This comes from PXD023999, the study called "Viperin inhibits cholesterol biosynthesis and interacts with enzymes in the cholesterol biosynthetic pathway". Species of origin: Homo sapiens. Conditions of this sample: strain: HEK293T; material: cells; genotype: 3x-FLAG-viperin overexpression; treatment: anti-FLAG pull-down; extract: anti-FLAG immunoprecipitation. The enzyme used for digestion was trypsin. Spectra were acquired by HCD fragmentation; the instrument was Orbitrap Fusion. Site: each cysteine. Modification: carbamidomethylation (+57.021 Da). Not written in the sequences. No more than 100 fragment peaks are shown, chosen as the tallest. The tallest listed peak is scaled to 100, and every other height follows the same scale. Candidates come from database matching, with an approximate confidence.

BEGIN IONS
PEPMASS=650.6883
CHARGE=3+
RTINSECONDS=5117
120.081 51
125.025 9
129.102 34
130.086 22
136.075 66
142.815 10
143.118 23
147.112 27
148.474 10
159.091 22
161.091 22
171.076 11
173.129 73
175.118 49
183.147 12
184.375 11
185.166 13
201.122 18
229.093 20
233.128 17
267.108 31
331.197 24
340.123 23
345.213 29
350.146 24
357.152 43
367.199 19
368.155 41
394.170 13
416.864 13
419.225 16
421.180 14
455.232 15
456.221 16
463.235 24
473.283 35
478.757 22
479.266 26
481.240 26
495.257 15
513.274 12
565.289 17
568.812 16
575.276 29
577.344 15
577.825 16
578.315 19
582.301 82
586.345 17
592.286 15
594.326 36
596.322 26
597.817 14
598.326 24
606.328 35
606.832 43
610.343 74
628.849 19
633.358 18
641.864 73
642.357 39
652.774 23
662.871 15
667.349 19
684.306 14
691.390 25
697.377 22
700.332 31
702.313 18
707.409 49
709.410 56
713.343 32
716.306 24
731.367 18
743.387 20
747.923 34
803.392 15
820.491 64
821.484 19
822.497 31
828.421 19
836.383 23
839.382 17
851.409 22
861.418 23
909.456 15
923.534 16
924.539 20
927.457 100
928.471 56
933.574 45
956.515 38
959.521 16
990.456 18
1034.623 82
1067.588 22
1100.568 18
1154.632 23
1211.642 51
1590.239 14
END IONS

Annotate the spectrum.
y1: 175.118
y4: 473.283
y5: 610.343
y6: 709.410
y7: 822.497
y8: 923.534
y10: 1067.588
y11: 1154.632
y11^2: 577.825
y12: 1211.642
y12^2: 606.328
y13^2: 662.871
y14^2: 691.390
y15^2: 747.923
b2: 229.093
b3: 357.152
b4: 456.221
y11-H2O^2: 568.812
y12-NH3^2: 597.817
b3-NH3: 340.123
y12^2 13C: 606.832

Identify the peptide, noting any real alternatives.
NNQVLGIGSGSTIVHAVQR, confident

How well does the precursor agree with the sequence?
The calculated m/z is 650.6887, so the error is -0.6 ppm.